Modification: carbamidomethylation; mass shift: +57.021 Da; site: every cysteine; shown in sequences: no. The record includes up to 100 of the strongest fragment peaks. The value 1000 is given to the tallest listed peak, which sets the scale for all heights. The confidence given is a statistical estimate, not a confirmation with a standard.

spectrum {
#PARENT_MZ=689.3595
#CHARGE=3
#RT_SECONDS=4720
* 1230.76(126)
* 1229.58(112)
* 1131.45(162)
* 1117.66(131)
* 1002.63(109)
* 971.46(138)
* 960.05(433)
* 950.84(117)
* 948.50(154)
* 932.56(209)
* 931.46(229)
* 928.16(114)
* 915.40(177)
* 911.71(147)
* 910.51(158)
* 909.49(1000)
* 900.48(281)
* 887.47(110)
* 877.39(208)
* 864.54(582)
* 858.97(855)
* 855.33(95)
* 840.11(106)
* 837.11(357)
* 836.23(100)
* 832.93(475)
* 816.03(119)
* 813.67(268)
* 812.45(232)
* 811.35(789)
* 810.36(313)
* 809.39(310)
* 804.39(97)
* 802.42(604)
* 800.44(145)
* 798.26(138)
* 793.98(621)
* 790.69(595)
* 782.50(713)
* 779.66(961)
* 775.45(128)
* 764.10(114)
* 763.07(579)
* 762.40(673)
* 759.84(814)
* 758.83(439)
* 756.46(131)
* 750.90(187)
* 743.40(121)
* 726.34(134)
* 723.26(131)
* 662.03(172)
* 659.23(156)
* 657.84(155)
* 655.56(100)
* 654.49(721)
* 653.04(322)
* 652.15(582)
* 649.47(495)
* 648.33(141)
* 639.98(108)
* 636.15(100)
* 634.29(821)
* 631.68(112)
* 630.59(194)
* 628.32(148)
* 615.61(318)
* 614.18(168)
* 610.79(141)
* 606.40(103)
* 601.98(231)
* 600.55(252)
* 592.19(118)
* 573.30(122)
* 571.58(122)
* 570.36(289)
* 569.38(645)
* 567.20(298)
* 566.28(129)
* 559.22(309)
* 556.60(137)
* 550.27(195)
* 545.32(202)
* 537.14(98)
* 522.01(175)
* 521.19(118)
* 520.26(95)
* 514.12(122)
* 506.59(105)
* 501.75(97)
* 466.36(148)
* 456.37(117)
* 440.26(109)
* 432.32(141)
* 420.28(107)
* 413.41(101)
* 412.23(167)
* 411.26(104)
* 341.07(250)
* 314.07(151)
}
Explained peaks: {"466.36": "b_9²⁺", "501.75": "b_10²⁺", "545.32": "b_11²⁺", "762.40": "y_7", "802.42": "b_16²⁺", "858.97": "b_17²⁺", "909.49": "b_18²⁺", "931.46": "b_9", "960.05": "b_19²⁺", "1002.63": "b_10"}
Candidate: SLAKDAVFVASSKPSDLTTE - fairly high
Formula: C90H148N22O33
Theoretical neutral mass: 2065.0579 Da
Precursor mass error: -0.6 ppm
Intensity explained: 17%
Bond coverage: 8 of 19
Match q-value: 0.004
Measured neutral mass: 2065.057 Da

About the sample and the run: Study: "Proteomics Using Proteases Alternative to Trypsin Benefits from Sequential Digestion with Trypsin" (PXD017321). Organism: Schizosaccharomyces pombe OY26. Sample conditions: strain: oy26; material: whole cell lysate; extract: in-gel digest with GluC. Digestion protease: Glu-C. Fragment spectra were generated by CID and measured on LTQ Orbitrap Elite. Fragment tolerance: 0.5 m/z.